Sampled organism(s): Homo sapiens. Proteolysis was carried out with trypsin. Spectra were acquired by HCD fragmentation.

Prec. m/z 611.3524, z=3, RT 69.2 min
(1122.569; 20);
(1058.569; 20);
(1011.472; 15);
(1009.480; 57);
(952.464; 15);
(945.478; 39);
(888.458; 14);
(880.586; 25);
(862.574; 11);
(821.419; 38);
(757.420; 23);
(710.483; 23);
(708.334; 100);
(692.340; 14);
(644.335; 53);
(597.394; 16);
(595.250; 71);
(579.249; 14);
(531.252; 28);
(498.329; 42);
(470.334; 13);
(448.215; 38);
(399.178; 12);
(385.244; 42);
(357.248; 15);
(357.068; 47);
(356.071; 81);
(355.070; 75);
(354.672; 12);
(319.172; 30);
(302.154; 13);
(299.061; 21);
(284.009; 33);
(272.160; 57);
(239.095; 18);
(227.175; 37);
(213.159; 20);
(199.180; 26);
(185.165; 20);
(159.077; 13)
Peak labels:
y3 +GSR	319.17
y4 +E	448.22
y5 +M(+15.99)	595.25
y6 +L	708.33
y6²⁺	354.67
y7 +I	821.42
y8 +M	952.46
y9 +G	1009.48
y10 +L	1122.57
b2 +TG	159.08
b3 +L	272.16
b4 +L	385.24
b5 +I	498.33
b7 +IV	710.48
b9 +LG	880.59
y5-CH4SO	531.25
y6-CH4SO	644.34
y7-CH4SO	757.42
y8-CH4SO	888.46
y9-CH4SO	945.48
y10-CH4SO	1058.57
b9-H2O	862.57
a4	357.25
a5	470.33
internal-IV-CO	185.17
internal-LL-CO	199.18
internal-IV	213.16
internal-LL	227.18
internal-LGM	302.15
Sequences that fit: {"TGLLIIVLGMILM(+15.99)EGSR": "99%"}
PTMs: oxidation on M13 | Matched intensity: 73% | Bonds covered: 12 of 16 | Protein match: Melanoma-associated antigen 8 (MAGEA8, P43361) | Location: 202-218 | Organism: Homo sapiens